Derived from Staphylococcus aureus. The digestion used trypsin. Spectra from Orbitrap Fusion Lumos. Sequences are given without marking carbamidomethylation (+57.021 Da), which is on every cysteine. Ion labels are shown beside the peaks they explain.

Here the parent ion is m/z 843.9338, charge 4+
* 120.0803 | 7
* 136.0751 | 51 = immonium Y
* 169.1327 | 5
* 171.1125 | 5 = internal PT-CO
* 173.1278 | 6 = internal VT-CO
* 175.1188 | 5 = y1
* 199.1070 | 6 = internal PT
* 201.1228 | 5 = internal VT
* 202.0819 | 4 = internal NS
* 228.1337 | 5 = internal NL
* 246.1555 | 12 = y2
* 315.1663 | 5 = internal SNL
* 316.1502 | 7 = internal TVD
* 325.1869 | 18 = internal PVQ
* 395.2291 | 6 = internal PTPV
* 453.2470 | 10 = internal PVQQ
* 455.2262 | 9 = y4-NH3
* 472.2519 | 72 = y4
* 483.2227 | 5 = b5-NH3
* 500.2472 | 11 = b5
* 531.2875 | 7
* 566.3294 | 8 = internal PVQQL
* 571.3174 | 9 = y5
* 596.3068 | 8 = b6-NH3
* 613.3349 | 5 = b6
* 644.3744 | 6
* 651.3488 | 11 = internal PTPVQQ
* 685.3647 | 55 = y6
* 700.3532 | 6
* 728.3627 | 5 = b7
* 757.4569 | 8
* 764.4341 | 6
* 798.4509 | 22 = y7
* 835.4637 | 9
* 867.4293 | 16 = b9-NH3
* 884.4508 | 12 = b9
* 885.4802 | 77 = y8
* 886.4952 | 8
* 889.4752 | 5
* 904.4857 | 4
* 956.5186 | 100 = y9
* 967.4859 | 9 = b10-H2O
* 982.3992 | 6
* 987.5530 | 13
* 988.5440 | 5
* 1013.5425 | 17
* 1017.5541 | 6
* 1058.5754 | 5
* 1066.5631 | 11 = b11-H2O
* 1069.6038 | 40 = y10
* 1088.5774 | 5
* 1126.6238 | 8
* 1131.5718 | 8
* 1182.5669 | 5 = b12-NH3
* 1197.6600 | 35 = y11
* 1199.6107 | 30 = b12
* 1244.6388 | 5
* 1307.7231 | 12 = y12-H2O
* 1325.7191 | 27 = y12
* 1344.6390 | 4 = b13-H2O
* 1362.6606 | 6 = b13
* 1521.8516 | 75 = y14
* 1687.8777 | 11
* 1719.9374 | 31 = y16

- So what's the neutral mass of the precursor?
  3371.706 Da, obtained as 4 × (m/z − 1.00728).

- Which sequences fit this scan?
  ANSNLLN(deam)GVTVDYYGAPTPVQQLASINVPEAR, probability 0.98

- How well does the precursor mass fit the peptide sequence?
  A theoretical m/z of 843.9322 puts the error at +1.9 ppm.

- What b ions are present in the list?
  b5, b6, b7, b9, b12 and b13.

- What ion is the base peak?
  The peak at m/z 956.5186 is the ion y9, which here means the last 9 residues (ASINVPEAR), charge 1+.

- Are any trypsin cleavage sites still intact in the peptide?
  No site was missed.